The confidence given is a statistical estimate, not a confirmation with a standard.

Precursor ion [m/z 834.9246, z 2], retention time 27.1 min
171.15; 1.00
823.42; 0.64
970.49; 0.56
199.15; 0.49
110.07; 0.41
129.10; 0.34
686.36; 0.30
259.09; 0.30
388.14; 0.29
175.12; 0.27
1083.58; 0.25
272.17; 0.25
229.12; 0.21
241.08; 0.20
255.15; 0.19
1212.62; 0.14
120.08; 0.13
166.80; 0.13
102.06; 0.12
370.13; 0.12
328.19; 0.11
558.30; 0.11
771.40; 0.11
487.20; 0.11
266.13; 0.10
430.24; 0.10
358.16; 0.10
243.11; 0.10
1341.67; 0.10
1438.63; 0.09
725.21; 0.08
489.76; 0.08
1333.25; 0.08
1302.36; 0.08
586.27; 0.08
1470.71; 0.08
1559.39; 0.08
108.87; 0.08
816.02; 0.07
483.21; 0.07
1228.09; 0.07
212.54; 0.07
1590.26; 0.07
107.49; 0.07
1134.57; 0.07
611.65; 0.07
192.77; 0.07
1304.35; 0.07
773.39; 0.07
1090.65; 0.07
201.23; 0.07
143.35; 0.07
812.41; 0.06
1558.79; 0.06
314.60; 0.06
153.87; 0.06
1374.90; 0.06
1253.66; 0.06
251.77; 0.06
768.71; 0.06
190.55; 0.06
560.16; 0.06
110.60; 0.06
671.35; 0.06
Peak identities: 102.06 [Imm-E] | 110.07 [Imm-H] | 120.08 [Imm-F] | 171.15 [a2] | 175.12 [y1] | 199.15 [b2] | 229.12 [internal VE] | 241.08 [internal EE-H2O] | 255.15 [y2-NH3] | 259.09 [internal EE] | 266.13 [internal HQ] | 272.17 [y2] | 328.19 [b3] | 358.16 [internal VEE] | 370.13 [internal EEE-H2O] | 388.14 [internal EEE] | 430.24 [y4] | 487.20 [internal VEEE] | 558.30 [y5] | 586.27 [b5] | 671.35 [y11++] | 686.36 [y6] | 823.42 [y7] | 970.49 [y8] | 1083.58 [y9] | 1212.62 [y10] | 1341.67 [y11] | 1470.71 [y12]
Proposed peptide: VVEEELFHQQGTPR
Confidence: very high, 99%
PTMs: none; Formula: C73H113N21O24; Monoisotopic mass: 1667.8267 Da; Mass error: +4.7 ppm; Intensity explained: 70%; Backbone bonds with an ion: 11 of 13; Protein's organism: Homo sapiens; Observed mass: 1667.835 Da; Residues the ladder does not order: G11-T12

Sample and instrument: Species sampled: Homo sapiens. Experimental condition: clinical group: histologically normal; time: adult; material: B cells; extract: basic reversed-phase peptide fractionation; method: basic reversed-phase fractionation, LTQ Orbitrap Velos; fraction: 31. Fragmentation mode: HCD.